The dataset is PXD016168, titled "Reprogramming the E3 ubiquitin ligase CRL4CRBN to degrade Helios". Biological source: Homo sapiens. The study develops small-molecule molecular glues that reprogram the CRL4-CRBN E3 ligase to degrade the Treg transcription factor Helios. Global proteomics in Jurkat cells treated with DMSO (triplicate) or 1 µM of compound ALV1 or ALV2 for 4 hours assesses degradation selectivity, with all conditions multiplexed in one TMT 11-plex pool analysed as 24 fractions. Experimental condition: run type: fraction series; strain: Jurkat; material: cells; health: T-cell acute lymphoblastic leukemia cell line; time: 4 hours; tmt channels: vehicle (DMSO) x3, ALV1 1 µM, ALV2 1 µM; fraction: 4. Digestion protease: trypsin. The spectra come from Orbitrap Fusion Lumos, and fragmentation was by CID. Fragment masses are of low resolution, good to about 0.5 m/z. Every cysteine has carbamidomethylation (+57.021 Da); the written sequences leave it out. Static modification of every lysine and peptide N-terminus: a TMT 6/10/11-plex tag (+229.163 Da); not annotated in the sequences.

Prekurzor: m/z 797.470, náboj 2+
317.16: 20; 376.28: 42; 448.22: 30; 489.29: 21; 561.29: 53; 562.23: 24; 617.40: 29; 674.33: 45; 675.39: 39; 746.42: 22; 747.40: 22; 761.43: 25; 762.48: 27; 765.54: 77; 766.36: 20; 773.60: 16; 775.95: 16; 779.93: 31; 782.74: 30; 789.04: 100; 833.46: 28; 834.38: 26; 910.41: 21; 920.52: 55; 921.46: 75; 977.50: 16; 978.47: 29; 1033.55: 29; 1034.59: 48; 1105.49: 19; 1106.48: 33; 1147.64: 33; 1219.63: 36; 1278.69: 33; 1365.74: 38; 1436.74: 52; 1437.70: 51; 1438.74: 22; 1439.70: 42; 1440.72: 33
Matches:
1. SMLLSSEQLK [99%]
PTMs: only the fixed ones; Cleavages seen: 9 of 9; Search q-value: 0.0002; Protein: Phosphatidylinositol 4,5-bisphosphate 3-kinase catalytic subunit alpha isoform (PIK3CA, P42336); Position in protein: 231-240; Species: Homo sapiens; Observed mass: 1592.925 Da; Order not shown by the fragments: none
Peak identities:
317.16: 20 b1; 376.28: 42 y1; 448.22: 30 b2; 489.29: 21 y2; 561.29: 53 b3; 562.23: 24 b3 iso1; 617.40: 29 y3; 674.33: 45 b4; 675.39: 39 ?; 746.42: 22 y4; 747.40: 22 ?; 761.43: 25 b5; 762.48: 27 ?; 765.54: 77 ?; 766.36: 20 ?; 773.60: 16 ?; 775.95: 16 ?; 779.93: 31 ?; 782.74: 30 ?; 789.04: 100 ?; 833.46: 28 y5; 834.38: 26 ?; 910.41: 21 ?; 920.52: 55 y6; 921.46: 75 ?; 977.50: 16 b7; 978.47: 29 ?; 1033.55: 29 y7; 1034.59: 48 ?; 1105.49: 19 b8; 1106.48: 33 ?; 1147.64: 33 ?; 1219.63: 36 ?; 1278.69: 33 ?; 1365.74: 38 ?; 1436.74: 52 ?; 1437.70: 51 ?; 1438.74: 22 ?; 1439.70: 42 ?; 1440.72: 33 ?